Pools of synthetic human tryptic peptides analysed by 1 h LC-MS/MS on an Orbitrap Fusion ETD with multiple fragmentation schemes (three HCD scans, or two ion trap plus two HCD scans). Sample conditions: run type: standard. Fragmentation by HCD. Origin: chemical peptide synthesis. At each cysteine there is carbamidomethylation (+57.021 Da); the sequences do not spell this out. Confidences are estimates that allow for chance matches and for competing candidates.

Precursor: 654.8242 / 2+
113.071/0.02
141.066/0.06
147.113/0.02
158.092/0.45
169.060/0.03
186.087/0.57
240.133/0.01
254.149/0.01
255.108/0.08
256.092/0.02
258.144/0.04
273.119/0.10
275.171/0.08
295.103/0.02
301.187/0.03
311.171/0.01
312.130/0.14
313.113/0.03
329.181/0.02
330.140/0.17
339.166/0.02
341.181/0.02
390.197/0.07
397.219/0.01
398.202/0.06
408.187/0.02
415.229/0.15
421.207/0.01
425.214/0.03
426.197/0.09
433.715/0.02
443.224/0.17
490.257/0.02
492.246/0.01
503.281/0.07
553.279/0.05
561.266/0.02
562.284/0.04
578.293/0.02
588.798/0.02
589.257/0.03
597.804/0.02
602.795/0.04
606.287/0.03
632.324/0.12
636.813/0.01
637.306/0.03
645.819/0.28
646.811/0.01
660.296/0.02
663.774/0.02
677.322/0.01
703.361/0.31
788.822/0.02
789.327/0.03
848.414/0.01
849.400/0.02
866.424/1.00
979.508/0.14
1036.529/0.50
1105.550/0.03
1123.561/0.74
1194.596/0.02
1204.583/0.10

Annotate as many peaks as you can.
y1 +K (147.11), y3 +GA (275.17), y4 +D (390.20), y5 +I (503.28), y6 +E (632.32), y7 +A (703.36), y8 +Y (866.42), y8++ (433.72), y9 +I (979.51), y9++ (490.26), y10 +G (1036.53), y11 +S (1123.56), y11++ (562.28), y12 +A (1194.60), y12++ (597.80), b2 +NA (186.09), b3 +S (273.12), b4 +G (330.14), b5 +I (443.22), b6 +Y (606.29), b7 +A (677.32), y3-NH3 (258.14), y8-H2O (848.41), y8-NH3 (849.40), y11-H2O (1105.55), y11-H2O++ (553.28), y12-H2O++ (588.80), b2-NH3 (169.06), b3-H2O (255.11), b3-NH3 (256.09), b4-H2O (312.13), b4-NH3 (313.11), b5-H2O (425.21), b5-NH3 (426.20), b6-NH3 (589.26), b7-NH3 (660.30), a2 (158.09), a5 (415.23), a6 (578.29), prec-H2O++ (645.82), internal-ASGI (329.18), internal-SGIY (421.21)

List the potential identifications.
NASGIYAEIDGAK
Estimated confidence: high, 99%

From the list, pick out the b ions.
b2, b3, b4, b5, b6 and b7.

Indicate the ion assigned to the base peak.
It is y8 at m/z 866.424: the last 8 residues (YAEIDGAK), charge 1+.